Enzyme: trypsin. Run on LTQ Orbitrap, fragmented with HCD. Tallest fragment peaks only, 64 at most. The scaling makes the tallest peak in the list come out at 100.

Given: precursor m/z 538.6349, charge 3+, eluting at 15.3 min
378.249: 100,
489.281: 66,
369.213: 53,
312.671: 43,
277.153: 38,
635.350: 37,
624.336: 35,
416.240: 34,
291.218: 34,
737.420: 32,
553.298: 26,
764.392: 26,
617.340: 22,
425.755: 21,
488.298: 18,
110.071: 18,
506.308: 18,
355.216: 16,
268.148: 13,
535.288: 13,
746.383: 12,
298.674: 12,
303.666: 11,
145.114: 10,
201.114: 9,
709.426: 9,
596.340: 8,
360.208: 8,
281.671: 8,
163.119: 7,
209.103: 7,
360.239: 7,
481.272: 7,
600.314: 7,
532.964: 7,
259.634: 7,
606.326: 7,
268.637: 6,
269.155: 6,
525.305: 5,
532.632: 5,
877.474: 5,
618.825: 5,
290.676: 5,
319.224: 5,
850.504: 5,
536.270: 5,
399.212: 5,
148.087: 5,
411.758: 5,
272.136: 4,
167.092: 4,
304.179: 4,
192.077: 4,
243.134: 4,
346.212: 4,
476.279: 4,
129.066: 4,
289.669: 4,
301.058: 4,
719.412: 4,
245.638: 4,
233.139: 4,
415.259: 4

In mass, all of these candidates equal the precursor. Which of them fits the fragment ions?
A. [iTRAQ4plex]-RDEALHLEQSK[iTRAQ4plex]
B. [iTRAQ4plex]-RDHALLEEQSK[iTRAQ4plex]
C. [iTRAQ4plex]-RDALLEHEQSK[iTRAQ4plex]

Best fit: B

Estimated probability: 0.99
Ion assignments: 110.071 -> Imm-H; 209.103 -> internal HA; 243.134 -> internal LE; 268.148 -> b3-H2O(2+); 268.637 -> b3-NH3(2+); 277.153 -> b3(2+); 291.218 -> y1; 303.666 -> b4-H2O(2+); 312.671 -> b4(2+); 360.208 -> b5-H2O(2+); 360.239 -> y2-H2O; 369.213 -> b5(2+); 378.249 -> y2; 399.212 -> b2-NH3; 416.240 -> b2; 425.755 -> b6(2+); 481.272 -> b7-H2O(2+); 488.298 -> y3-H2O; 489.281 -> y3-NH3; 506.308 -> y3; 525.305 -> a3; 532.632 -> prec-H2O(3+); 532.964 -> prec-NH3(3+); 535.288 -> b3-H2O; 536.270 -> b3-NH3; 553.298 -> b3; 596.340 -> a4; 606.326 -> b4-H2O; 617.340 -> y4-H2O; 618.825 -> b9(2+); 624.336 -> b4; 635.350 -> y4; 709.426 -> a5; 719.412 -> b5-H2O; 737.420 -> b5; 746.383 -> y5-H2O; 764.392 -> y5; 850.504 -> b6; 877.474 -> y6